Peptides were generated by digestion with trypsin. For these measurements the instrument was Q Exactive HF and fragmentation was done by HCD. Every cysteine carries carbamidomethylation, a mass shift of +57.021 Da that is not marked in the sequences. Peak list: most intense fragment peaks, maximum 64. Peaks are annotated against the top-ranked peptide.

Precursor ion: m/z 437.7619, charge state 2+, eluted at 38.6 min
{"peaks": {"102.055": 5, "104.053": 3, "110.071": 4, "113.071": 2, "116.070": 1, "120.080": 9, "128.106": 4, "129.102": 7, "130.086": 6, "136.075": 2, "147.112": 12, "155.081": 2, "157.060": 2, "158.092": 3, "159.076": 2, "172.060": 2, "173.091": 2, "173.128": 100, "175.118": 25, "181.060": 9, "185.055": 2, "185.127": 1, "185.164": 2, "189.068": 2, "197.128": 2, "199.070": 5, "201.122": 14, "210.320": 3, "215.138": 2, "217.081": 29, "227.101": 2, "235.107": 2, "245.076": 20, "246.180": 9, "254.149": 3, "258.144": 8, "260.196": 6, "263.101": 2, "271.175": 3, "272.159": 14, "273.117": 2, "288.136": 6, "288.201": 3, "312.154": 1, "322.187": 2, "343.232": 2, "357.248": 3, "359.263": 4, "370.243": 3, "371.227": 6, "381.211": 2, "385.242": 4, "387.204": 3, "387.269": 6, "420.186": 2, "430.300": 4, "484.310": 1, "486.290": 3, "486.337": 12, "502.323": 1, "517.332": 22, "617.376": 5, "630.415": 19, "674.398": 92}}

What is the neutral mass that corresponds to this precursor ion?
First m/z − 1.00728, then × 2: 873.509 Da.

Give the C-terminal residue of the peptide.
The residue is arginine (R).

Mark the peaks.
173.128 = a2, 674.398 = y6, 175.118 = y1, 201.122 = b2, 486.337 = y4, 258.144 = b3, 288.136 = internal-GMV, 387.269 = y3, 617.376 = y5, 387.204 = internal-GMVV, 271.175 = y2-NH3, 104.053 = immonium M, 158.092 = y1-NH3, 370.243 = y3-NH3, 288.201 = y2, 189.068 = internal-GM

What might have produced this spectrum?
SIGMVVIR
Certainty: 99%